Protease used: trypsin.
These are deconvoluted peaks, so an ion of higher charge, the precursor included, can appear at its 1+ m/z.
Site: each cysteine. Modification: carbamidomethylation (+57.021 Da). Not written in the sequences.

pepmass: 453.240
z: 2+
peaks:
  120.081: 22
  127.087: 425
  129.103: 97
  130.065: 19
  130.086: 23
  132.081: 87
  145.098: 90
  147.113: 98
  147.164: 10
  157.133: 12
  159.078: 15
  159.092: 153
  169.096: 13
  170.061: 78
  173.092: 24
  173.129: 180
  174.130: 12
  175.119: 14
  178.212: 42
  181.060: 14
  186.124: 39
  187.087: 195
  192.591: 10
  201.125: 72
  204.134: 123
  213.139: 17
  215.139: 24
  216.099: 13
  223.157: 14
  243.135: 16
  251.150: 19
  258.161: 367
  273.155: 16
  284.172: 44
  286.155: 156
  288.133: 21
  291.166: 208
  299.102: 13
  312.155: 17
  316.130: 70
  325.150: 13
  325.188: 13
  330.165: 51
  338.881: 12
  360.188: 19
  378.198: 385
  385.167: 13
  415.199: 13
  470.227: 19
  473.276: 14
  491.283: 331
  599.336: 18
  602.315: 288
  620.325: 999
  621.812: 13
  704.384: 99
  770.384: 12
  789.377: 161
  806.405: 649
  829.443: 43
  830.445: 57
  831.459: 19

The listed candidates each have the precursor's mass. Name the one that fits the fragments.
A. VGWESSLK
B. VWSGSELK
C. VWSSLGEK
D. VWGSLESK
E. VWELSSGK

Candidate E, VWELSSGK. Count the b and y ions that match: 2 for A, 4 for B, 4 for C, 4 for D and 9 for E.

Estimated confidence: 0.99
Peak labels:
129.103: y1-H2O
130.086: y1-NH3
147.113: y1
159.092: imm W
173.129: int(LS-CO)
174.130: int(LS-CO) isotope
186.124: y2-H2O
201.125: int(LS)
204.134: y2
215.139: int(EL-CO)
243.135: int(EL)
258.161: a2
273.155: y3-H2O
286.155: b2
288.133: int(WE-CO)
291.166: y3
312.155: int(ELS-H2O)
316.130: int(WE)
330.165: int(ELS)
360.188: y4-H2O
378.198: y4
415.199: b3
473.276: y5-H2O
491.283: y5
602.315: y6-H2O
620.325: y6
789.377: y7-NH3
806.405: y7